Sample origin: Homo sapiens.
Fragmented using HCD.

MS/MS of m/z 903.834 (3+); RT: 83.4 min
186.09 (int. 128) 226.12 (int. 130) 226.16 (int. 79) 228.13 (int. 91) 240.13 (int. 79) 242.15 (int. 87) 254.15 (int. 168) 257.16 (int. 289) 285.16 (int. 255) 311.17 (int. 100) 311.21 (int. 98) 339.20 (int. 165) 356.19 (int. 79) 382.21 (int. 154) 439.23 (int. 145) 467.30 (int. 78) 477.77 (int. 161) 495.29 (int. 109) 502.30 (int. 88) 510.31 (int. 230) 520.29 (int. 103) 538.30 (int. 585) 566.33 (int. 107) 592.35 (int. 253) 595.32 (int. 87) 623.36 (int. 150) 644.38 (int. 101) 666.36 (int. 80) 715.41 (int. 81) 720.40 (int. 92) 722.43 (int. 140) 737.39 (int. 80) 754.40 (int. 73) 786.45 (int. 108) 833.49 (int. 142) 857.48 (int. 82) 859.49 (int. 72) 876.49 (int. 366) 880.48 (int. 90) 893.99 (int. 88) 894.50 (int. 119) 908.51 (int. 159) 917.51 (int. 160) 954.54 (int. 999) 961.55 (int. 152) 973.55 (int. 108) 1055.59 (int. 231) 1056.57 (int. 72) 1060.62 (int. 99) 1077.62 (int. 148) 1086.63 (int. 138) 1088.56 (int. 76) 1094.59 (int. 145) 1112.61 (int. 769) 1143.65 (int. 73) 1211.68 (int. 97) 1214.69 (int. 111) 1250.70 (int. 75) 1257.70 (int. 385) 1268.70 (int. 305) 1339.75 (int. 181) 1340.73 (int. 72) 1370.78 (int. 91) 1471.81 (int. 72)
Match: GAGVPGVPGAIPGIGGIAGVGTPAAAAAAAAAAK (fairly high)
PTMs: none; Explained intensity: 74%; Bond coverage: 20 of 33; Source protein: Elastin (ELN, P15502); Protein positions: 279-312
Annotation:
186.09 (int. 128)[b3] 226.12 (int. 130)[internal-PGA] 226.16 (int. 79)[unknown] 228.13 (int. 91)[internal-AGV] 240.13 (int. 79)[internal-PAA] 242.15 (int. 87)[internal-GAI] 254.15 (int. 168)[internal-GVP] 257.16 (int. 289)[a4] 285.16 (int. 255)[b4] 311.17 (int. 100)[internal-GVPG] 311.21 (int. 98)[unknown] 339.20 (int. 165)[internal-PGAI] 356.19 (int. 79)[unknown] 382.21 (int. 154)[b5] 439.23 (int. 145)[b6] 467.30 (int. 78)[unknown] 477.77 (int. 161)[y12^2+] 495.29 (int. 109)[internal-PGIGGI] 502.30 (int. 88)[y6] 510.31 (int. 230)[a7] 520.29 (int. 103)[b7-H2O] 538.30 (int. 585)[b7] 566.33 (int. 107)[unknown] 592.35 (int. 253)[unknown] 595.32 (int. 87)[unknown] 623.36 (int. 150)[unknown] 644.38 (int. 101)[y8] 666.36 (int. 80)[unknown] 715.41 (int. 81)[y9] 720.40 (int. 92)[unknown] 722.43 (int. 140)[unknown] 737.39 (int. 80)[unknown] 754.40 (int. 73)[unknown] 786.45 (int. 108)[y10] 833.49 (int. 142)[unknown] 857.48 (int. 82)[y11] 859.49 (int. 72)[unknown] 876.49 (int. 366)[b11] 880.48 (int. 90)[unknown] 893.99 (int. 88)[unknown] 894.50 (int. 119)[unknown] 908.51 (int. 159)[y23-H2O^2+] 917.51 (int. 160)[y23^2+] 954.54 (int. 999)[y12] 961.55 (int. 152)[unknown] 973.55 (int. 108)[b12] 1055.59 (int. 231)[y13] 1056.57 (int. 72)[unknown] 1060.62 (int. 99)[unknown] 1077.62 (int. 148)[y27-H2O^2+] 1086.63 (int. 138)[unknown] 1088.56 (int. 76)[unknown] 1094.59 (int. 145)[y14-H2O] 1112.61 (int. 769)[y14] 1143.65 (int. 73)[b14] 1211.68 (int. 97)[y15] 1214.69 (int. 111)[unknown] 1250.70 (int. 75)[y16-H2O] 1257.70 (int. 385)[b16] 1268.70 (int. 305)[y16] 1339.75 (int. 181)[y17] 1340.73 (int. 72)[unknown] 1370.78 (int. 91)[b17] 1471.81 (int. 72)[unknown]